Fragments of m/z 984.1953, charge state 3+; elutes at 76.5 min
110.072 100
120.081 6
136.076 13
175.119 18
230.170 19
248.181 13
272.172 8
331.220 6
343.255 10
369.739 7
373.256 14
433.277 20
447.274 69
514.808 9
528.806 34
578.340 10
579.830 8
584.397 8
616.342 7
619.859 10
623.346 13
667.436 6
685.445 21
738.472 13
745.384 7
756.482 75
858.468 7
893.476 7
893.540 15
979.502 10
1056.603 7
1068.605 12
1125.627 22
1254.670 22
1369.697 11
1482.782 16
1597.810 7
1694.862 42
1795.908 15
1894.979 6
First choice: [TMT6plex]-IIGATAHYVTPDLDEGPIIEQDVVR
Match probability: 0.99
Next best: n/a
PTMs: a TMT 6/10/11-plex tag on the N-terminus
Elemental formula: C129[13C]4H213N32[15N]O42
Share of listed intensity explained: 85%
Backbone bonds with an ion: 19 of 24
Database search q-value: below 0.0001
Order taken from the database: I2-A4, P17-I18, Q21-D22
Peaks accounted for: 110.072 imm(H), 136.076 imm(Y), 175.119 y1, 230.170 whole tag, 343.255 b1, 373.256 y3, 447.274 b7²⁺, 528.806 b8²⁺, 578.340 b9²⁺, 584.397 b4, 616.342 y5, 619.859 b10-H2O²⁺, 667.436 b5-H2O, 685.445 b5, 738.472 b6-H2O, 745.384 y6, 756.482 b6, 858.468 y7, 893.540 b7, 1056.603 b8, 1068.605 y9, 1125.627 y10, 1254.670 y11, 1369.697 y12, 1482.782 y13, 1597.810 y14, 1694.862 y15, 1795.908 y16, 1894.979 y17

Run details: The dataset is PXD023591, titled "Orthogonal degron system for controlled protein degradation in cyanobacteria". Species: Synechococcus elongatus PCC 7942 = FACHB-805. Protease for the digest: trypsin.